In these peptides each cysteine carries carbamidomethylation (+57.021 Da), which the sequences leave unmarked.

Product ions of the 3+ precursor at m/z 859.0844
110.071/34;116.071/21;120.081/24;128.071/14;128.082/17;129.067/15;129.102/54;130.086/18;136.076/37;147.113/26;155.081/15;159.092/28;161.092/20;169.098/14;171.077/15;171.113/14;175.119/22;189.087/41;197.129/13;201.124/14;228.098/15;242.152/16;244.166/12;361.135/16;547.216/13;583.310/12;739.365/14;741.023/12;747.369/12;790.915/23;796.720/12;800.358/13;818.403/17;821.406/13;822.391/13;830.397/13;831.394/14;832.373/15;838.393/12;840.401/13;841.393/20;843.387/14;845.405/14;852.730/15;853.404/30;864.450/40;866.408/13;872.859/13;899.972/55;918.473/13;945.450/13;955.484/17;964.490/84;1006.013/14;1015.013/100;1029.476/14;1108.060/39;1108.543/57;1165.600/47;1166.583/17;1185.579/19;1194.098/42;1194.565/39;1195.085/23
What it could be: {"STGDWTEAFTEGKPVRDYLSSTK": "90%"}
Modifications: none; Explained intensity: 53%; From protein: Reticulon-3 (Rtn3, Q9ES97); Protein's organism: Mus musculus; Neutral mass: 2574.231 Da
What each peak is: 147.11 y1 +K | 583.31 y10(2+) | 790.92 y14(2+) | 864.45 y15(2+) +F | 899.97 y16(2+) +A | 964.49 y17(2+) +E | 1015.01 y18(2+) +T | 1108.06 y19(2+) +W | 189.09 b2 +ST | 361.14 b4 +GD | 547.22 b5 +W | 129.10 y1-H2O | 130.09 y1-NH3 | 116.07 y2-NH3(2+) | 159.09 y3-H2O(2+) | 955.48 y17-H2O(2+) | 1006.01 y18-H2O(2+) | 1185.58 y21-NH3(2+) | 171.08 b2-H2O | 228.10 b3-H2O | 161.09 a2 | 853.40 parent-NH3(3+) | 197.13 internal PV | 201.12 internal LS | 120.08 Imm-F | 136.08 Imm-Y

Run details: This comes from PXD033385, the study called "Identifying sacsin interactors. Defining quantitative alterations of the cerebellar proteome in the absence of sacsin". Species in the dataset: Homo sapiens and Mus musculus. Recorded for this sample: strain: C57BL/6; material: cerebellum; genotype: Sacs knockout; extract: whole tissue lysate (8 M urea); method: Orbitrap Exploris 480. enzyme=trypsin. The fragmentation method was HCD.